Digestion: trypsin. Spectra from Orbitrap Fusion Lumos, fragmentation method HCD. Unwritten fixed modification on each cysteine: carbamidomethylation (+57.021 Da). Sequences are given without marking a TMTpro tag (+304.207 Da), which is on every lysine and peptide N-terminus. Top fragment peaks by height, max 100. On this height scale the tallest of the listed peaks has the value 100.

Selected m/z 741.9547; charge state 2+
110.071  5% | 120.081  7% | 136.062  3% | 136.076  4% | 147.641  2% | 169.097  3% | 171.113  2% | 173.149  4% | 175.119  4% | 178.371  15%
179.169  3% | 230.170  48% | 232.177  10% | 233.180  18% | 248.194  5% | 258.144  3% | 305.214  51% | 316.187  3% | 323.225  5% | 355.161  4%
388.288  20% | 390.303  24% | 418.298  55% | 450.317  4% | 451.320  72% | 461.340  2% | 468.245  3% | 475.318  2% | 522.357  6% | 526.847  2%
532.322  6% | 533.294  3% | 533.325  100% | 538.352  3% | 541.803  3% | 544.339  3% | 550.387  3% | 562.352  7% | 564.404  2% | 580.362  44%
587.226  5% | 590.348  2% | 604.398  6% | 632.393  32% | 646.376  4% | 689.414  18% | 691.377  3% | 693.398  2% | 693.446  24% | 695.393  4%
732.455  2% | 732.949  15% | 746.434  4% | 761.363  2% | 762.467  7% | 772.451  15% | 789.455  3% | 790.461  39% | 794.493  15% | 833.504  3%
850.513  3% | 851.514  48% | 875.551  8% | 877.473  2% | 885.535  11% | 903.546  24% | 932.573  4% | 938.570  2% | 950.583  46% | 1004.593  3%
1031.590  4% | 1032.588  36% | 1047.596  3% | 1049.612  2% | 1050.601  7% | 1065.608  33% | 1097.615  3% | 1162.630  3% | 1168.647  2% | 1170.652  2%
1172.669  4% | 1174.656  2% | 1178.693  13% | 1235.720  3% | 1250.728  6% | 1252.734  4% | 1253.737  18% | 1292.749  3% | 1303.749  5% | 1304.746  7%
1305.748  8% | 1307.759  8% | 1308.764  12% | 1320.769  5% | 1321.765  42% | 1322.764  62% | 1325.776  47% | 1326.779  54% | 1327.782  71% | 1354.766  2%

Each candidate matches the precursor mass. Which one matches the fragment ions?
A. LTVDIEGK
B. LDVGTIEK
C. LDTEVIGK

B = LDVGTIEK. Count of matched b and y ions: 4 for A, 14 for B and 6 for C.

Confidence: 0.99
What each peak is: {"258.144": "int(VGT)", "305.214": "intact tag", "390.303": "a1", "418.298": "b1", "451.320": "y1", "533.325": "b2", "562.352": "y2-H2O", "580.362": "y2", "604.398": "a3", "632.393": "b3", "689.414": "b4", "693.446": "y3", "732.949": "prec-H2O(2+)", "762.467": "a5", "772.451": "b5-H2O", "790.461": "b5", "794.493": "y4", "833.504": "y5-H2O", "851.514": "y5", "875.551": "a6", "885.535": "b6-H2O", "903.546": "b6", "932.573": "y6-H2O", "950.583": "y6", "1004.593": "a7", "1032.588": "b7", "1047.596": "y7-H2O", "1065.608": "y7"}